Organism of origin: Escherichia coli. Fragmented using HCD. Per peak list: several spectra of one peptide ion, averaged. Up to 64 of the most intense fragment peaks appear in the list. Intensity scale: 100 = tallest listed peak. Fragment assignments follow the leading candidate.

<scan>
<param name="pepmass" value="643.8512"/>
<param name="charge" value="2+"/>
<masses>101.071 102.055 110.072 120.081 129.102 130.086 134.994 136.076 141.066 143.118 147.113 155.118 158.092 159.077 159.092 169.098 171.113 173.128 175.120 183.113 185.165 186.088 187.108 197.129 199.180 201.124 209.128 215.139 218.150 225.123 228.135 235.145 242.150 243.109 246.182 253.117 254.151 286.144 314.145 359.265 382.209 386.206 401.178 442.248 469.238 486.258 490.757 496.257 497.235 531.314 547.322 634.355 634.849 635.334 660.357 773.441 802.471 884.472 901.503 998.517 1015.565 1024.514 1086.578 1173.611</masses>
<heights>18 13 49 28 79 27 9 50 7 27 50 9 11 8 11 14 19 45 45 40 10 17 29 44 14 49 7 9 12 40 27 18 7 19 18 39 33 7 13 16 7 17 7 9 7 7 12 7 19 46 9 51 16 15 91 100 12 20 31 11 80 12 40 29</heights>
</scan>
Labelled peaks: 101.071 immonium Q, 102.055 immonium E, 129.102 y(1)-18, 130.086 y(1)-17, 141.066 int SA-18, 147.113 y(1), 158.092 int AN-28, 159.077 int SA, 173.128 a(2), 183.113 b(2)-18, 186.088 int AN, 201.124 b(2), 242.150 int QI, 243.109 int NQ, 246.182 y(2), 254.151 b(3)-18, 286.144 int GDI, 314.145 int ANQ, 359.265 y(3), 386.206 b(4), 401.178 int SANQ, 442.248 y(8)-18^2+, 496.257 b(5)-18, 497.235 b(5)-17, 531.314 y(5), 634.849 precursor-18^2+, 635.334 precursor-17^2+, 660.357 y(6), 773.441 y(7), 884.472 y(8)-17, 901.503 y(8), 998.517 y(9)-17, 1086.578 y(10), 1173.611 y(11)
ID: LSANQIEGDIVK
Posterior probability: 0.99
Modified residues: none
Chemical formula: C55H95N15O20
Monoisotopic mass: 1285.6878 Da
Order not shown by the fragments: A3-N4, G8-D9